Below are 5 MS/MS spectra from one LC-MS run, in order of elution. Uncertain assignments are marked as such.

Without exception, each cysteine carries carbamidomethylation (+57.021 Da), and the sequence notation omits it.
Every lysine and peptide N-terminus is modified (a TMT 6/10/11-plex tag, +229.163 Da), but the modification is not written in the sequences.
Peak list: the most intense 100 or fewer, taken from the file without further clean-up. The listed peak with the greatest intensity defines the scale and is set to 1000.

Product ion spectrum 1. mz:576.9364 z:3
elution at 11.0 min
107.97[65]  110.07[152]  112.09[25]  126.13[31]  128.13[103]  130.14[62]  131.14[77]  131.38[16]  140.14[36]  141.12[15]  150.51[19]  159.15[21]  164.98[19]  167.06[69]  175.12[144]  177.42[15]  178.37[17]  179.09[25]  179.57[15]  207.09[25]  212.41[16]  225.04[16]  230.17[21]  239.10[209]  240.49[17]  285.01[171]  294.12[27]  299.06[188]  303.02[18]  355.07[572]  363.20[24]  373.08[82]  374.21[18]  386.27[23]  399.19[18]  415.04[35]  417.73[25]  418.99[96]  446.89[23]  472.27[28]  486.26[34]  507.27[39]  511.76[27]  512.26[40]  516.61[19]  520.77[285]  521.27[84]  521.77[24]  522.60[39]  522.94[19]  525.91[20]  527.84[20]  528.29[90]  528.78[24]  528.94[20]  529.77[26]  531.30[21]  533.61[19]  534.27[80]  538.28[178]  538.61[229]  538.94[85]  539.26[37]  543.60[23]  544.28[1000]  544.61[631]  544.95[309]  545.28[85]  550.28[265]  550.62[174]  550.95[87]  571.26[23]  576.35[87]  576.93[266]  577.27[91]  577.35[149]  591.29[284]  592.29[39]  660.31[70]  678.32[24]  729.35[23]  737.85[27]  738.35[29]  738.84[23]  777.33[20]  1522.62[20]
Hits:
1) RHSHSHS[+79.9663]PMSTR	0.99
Calculated mass: 1727.7878 Da
Source protein: Transformer-2 protein homolog beta (Tra2b, P62996)
Residues: 93-104
Taxon: Mus musculus
Observed mass: 1727.787 Da
Peak assignments:
110.07  immonium H
112.09  immonium R-NH3
126.13  reporter ion
128.13  reporter ion
130.14  reporter ion
131.14  reporter ion
175.12  y1
230.17  whole tag
363.20  y3
374.21  b4(2+)
386.27  b1
399.19  y7-H3PO4(2+)
417.73  b5(2+)
486.26  b6(2+)
520.77  b7-H3PO4(2+)
521.27  b7-H3PO4(2+) M+1
521.77  b7-H3PO4(2+) M+2
544.28  precursor-H3PO4(3+)
544.61  precursor-H3PO4(3+) M+1
544.95  precursor-H3PO4(3+) M+2
545.28  precursor-H3PO4(3+) M+3
571.26  precursor-NH3(3+)
576.93  precursor(3+)
591.29  y5
660.31  y6-H3PO4

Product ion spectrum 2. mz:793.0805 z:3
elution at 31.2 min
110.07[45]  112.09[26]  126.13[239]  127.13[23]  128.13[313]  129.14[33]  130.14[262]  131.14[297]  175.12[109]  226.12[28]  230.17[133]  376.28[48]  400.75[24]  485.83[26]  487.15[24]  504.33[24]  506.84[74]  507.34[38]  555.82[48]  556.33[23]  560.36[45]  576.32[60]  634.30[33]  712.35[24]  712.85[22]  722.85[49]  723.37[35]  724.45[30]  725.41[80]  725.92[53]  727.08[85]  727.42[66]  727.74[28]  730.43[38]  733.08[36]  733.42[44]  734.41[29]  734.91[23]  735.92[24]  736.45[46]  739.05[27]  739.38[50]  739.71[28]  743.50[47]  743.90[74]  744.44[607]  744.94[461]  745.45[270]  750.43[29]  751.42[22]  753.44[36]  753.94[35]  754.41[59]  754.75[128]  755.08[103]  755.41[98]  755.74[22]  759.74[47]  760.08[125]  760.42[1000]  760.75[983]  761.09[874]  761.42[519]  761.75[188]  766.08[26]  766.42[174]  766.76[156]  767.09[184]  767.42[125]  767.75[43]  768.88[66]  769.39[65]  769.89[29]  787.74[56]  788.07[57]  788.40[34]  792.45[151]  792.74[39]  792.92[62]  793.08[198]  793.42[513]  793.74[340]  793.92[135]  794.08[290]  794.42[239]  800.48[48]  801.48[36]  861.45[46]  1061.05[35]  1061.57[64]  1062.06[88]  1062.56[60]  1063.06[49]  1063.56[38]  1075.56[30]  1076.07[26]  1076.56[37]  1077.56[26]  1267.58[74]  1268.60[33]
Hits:
1) SKS[+79.9663]IRPPQSPPQNCSR	0.55
2) S[+79.9663]KSIRPPQSPPQNCSR	0.35
Source protein: Ras-related protein Rab-40C (Rab40c, Q8VHQ4)
Residues: 260-275
Taxon: Mus musculus
Observed mass: 2376.220 Da
Peak assignments, taking the likeliest candidate:
112.09  immonium R-NH3
126.13  reporter ion
127.13  reporter ion
128.13  reporter ion
129.14  reporter ion
130.14  reporter ion
131.14  reporter ion
175.12  y1
230.17  whole tag
506.84  b5-H3PO4(2+)
507.34  b5-H3PO4(2+) M+1
555.82  b5(2+)
556.33  b5(2+) M+1
634.30  y11(2+)
712.35  y12(2+)
712.85  y12(2+) M+1
751.42  b9-H2O(2+)
760.42  b9(2+)
768.88  y13(2+)
769.39  y13(2+) M+1
769.89  y13(2+) M+2
793.08  precursor(3+)
793.42  precursor(3+) M+1
793.74  precursor(3+) M+2
794.08  precursor(3+) M+3
1267.58  y11
1268.60  y11 M+1

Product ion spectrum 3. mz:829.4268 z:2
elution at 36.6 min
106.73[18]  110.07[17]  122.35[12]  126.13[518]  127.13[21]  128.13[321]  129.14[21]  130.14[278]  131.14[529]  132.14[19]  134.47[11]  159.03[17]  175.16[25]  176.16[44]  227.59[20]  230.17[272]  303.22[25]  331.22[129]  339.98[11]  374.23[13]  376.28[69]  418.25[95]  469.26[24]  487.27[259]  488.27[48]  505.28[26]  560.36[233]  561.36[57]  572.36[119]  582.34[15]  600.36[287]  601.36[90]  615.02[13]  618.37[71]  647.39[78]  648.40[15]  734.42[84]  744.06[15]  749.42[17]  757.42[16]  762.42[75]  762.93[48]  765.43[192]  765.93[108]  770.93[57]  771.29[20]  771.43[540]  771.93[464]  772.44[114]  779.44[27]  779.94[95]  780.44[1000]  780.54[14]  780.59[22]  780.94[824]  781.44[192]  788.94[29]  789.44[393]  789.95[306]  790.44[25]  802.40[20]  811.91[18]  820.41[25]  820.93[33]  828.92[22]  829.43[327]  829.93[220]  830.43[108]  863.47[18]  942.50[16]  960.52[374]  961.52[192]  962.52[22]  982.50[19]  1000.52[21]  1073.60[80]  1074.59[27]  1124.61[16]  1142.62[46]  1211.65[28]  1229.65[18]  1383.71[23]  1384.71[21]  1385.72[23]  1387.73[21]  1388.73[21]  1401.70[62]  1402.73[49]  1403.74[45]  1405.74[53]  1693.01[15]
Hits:
1) TSS[+79.9663]LPESSPSK	0.99
Calculated mass: 1656.8377 Da
Source protein: LIM domain and actin-binding protein 1 (Lima1, Q9ERG0)
Residues: 365-375
Taxon: Mus musculus
Observed mass: 1656.839 Da
Peak assignments:
126.13  reporter ion
127.13  reporter ion
128.13  reporter ion
129.14  reporter ion
130.14  reporter ion
131.14  reporter ion
132.14  reporter ion M+1
230.17  whole tag
303.22  a1
331.22  b1
376.28  y1
418.25  b2
487.27  b3-H3PO4
488.27  b3-H3PO4 M+1
560.36  y3
561.36  y3 M+1
600.36  b4-H3PO4
601.36  b4-H3PO4 M+1
647.39  y4
648.40  y4 M+1
734.42  y5
780.44  precursor-H3PO4(2+)
780.94  precursor-H3PO4(2+) M+1
781.44  precursor-H3PO4(2+) M+2
820.41  precursor-H2O(2+)
829.43  precursor(2+)
829.93  precursor(2+) M+1
830.43  precursor(2+) M+2
863.47  y6
942.50  y7-H2O
960.52  y7
961.52  y7 M+1
962.52  y7 M+2
1000.52  b8-H3PO4
1073.60  y8
1142.62  y9-H3PO4
1229.65  y10-H3PO4

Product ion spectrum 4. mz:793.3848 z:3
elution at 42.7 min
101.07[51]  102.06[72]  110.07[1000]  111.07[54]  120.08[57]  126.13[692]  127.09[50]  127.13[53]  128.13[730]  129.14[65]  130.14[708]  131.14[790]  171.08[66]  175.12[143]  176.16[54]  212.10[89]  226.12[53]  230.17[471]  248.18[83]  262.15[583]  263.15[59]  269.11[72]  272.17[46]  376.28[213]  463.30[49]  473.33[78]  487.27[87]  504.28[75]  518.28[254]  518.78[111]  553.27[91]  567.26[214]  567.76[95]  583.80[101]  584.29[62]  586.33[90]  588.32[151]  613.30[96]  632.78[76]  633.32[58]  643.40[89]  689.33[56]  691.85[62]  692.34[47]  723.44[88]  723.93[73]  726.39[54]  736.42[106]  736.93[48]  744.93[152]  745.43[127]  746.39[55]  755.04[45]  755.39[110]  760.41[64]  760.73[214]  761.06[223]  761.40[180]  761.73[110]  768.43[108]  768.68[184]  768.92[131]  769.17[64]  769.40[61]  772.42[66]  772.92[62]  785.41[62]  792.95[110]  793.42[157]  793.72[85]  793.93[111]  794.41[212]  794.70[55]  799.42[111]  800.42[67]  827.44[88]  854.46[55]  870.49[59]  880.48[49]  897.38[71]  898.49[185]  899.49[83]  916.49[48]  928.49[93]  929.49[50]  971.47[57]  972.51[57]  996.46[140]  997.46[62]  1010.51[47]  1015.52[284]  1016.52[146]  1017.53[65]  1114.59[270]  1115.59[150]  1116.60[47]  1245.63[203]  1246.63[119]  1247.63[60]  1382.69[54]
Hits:
1) STS[+79.9663]TPNVHMVSTTLHVDSR	0.45
2) STST[+79.9663]PNVHMVSTTLHVDSR	0.25
3) ST[+79.9663]STPNVHMVSTTLHVDSR	0.15
4) S[+79.9663]TSTPNVHMVSTTLHVDSR	0.10
Source protein: RAF proto-oncogene serine/threonine-protein kinase (Raf1, Q99N57)
Residues: 257-275
Taxon: Mus musculus
Observed mass: 2377.133 Da
Peak assignments, taking the likeliest candidate:
110.07  immonium H
111.07  immonium H M+1
126.13  reporter ion
127.13  reporter ion
128.13  reporter ion
129.14  reporter ion
130.14  reporter ion
131.14  reporter ion
175.12  y1
212.10  int. PN
230.17  whole tag
262.15  y2
263.15  y2 M+1
269.11  int. HM
487.27  b3-H3PO4
518.28  b8-H3PO4(2+)
518.78  b8-H3PO4(2+) M+1
567.26  b8(2+)
567.76  b8(2+) M+1
583.80  b9-H3PO4(2+)
584.29  b9-H3PO4(2+) M+1
588.32  b4-H3PO4
613.30  y5
632.78  b9(2+)
691.85  y12(2+)
726.39  y6
760.73  precursor-H3PO4(3+)
761.06  precursor-H3PO4(3+) M+1
761.40  precursor-H3PO4(3+) M+2
761.73  precursor-H3PO4(3+) M+3
799.42  b6-H3PO4
800.42  b6-H3PO4 M+1
827.44  y7
898.49  b7-H3PO4
899.49  b7-H3PO4 M+1
928.49  y8
929.49  y8 M+1
996.46  b7
997.46  b7 M+1
1015.52  y9
1016.52  y9 M+1
1017.53  y9 M+2
1114.59  y10
1115.59  y10 M+1
1116.60  y10 M+2
1245.63  y11
1246.63  y11 M+1
1247.63  y11 M+2
1382.69  y12

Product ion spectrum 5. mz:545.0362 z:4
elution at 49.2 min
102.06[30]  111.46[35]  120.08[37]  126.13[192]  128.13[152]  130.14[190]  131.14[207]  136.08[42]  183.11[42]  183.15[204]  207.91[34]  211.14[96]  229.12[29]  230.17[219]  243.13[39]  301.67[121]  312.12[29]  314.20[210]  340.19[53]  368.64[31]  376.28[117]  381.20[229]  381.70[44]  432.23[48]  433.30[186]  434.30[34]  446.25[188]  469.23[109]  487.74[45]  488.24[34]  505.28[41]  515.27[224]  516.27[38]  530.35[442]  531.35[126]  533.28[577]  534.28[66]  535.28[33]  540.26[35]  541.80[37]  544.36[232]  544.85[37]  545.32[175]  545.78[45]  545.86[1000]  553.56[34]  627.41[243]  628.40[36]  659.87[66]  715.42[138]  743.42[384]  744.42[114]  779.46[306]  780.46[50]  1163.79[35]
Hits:
1) TDSPLPLEEAST[+79.9663]PPGK	0.50
2) TDSPLPLEEAS[+79.9663]TPPGK	0.40
Source protein: Transmembrane protein 115 (Tmem115, Q9WUH1)
Residues: 318-333
Taxon: Mus musculus
Observed mass: 2176.116 Da
Peak assignments, taking the likeliest candidate:
102.06  immonium E
126.13  reporter ion
128.13  reporter ion
130.14  reporter ion
131.14  reporter ion
183.15  int. PL-CO
211.14  int. PL
230.17  whole tag
243.13  int. LE
314.20  y4(2+)
340.19  int. PLE
376.28  y1
433.30  y2
434.30  y2 M+1
446.25  b2
469.23  int. PLEE
505.28  a3
515.27  b3-H2O
516.27  b3-H2O M+1
530.35  y3
533.28  b3
534.28  b3 M+1
540.26  int. PLEEA
627.41  y4
715.42  a5
743.42  b5
744.42  b5 M+1

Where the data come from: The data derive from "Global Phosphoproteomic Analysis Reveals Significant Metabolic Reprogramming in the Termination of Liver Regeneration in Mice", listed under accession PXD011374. The analysed material came from Mus musculus. Liver lysed in 8 M urea, reduced, alkylated and trypsin-digested. Peptides TMT-labelled and pooled, fractionated by high-pH reverse-phase HPLC into 12 fractions, IMAC phosphopeptide enrichment, then LC-MS/MS on a Q Exactive Plus. Experimental condition: material: liver; extract: phosphopeptides (IMAC enrichment). Digestion protease: trypsin. Fragmentation by HCD; spectra measured on Q Exactive Plus.